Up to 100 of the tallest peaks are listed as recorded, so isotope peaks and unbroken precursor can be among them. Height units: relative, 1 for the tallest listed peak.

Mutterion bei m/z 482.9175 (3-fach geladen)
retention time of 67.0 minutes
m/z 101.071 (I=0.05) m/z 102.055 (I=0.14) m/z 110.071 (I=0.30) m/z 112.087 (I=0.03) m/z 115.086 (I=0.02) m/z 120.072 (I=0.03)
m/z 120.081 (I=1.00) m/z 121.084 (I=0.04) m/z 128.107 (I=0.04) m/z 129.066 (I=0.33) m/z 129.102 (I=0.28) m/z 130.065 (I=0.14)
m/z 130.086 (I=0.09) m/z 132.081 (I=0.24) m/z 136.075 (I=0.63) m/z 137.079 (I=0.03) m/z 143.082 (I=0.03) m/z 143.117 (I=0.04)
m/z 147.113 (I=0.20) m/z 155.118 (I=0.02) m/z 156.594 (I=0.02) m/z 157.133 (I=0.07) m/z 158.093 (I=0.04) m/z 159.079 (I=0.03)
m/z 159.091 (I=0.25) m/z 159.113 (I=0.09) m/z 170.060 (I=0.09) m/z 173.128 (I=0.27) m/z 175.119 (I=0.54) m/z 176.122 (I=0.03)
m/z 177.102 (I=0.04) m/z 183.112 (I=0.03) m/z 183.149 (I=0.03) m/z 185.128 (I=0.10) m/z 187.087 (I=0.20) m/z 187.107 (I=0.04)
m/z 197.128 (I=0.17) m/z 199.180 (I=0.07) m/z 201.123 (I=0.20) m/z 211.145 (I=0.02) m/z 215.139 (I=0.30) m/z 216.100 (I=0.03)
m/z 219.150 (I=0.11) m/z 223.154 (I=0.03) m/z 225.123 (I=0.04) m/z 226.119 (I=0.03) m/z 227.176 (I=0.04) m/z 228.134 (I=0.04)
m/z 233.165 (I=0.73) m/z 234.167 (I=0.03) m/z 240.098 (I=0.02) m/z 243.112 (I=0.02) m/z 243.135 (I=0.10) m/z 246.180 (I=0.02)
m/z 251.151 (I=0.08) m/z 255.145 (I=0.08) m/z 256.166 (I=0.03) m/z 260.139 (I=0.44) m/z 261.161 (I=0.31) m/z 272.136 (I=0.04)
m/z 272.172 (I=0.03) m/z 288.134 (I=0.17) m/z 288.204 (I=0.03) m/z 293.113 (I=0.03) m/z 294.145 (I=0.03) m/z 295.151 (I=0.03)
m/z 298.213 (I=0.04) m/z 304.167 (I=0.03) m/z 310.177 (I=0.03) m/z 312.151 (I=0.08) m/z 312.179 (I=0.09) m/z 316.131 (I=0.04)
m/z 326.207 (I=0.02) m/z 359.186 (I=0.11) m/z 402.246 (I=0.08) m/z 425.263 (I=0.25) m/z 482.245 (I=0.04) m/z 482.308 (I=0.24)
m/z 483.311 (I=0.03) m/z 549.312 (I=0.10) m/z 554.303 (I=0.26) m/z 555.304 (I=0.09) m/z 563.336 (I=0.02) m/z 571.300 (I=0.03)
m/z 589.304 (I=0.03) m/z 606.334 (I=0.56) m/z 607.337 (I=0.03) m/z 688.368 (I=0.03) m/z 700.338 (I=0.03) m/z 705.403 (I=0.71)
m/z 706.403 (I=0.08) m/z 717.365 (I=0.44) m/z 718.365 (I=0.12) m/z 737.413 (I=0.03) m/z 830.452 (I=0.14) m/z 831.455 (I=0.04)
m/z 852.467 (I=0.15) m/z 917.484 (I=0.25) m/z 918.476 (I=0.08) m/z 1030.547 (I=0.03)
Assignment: TWELSLYELHR
Match probability: 99%
Close rivals: none found
Calculated monoisotopic mass: 1445.7303 Da
Share of listed intensity explained: 34%
Bonds covered: 9 of 10
From protein: E3 ubiquitin-protein ligase RING1 (RING1, Q06587)
Position in protein: 13-23
Stretches of unproven order: T1-W2
Assigned peaks:
136.075  immonium Y
175.119  y1
260.139  a2
717.365  y5
110.071  immonium H
554.303  y4
159.091  immonium W
917.484  y7
425.263  y3
288.134  b2
830.452  y6
102.055  immonium E
718.365  y5 13C
359.186  y5^2
312.179  y2
555.304  y4 13C
158.093  y1-NH3
831.455  y6 13C
112.087  immonium R-NH3
137.079  immonium Y 13C
1030.547  y8
571.300  y9-H2O^2
176.122  y1 13C
700.338  y5-NH3
156.594  y2^2

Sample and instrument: The sample was prepared from Homo sapiens. The protein sample was treated with trypsin for digestion. Mass spectrometer: Q Exactive. Fragmentation method: HCD.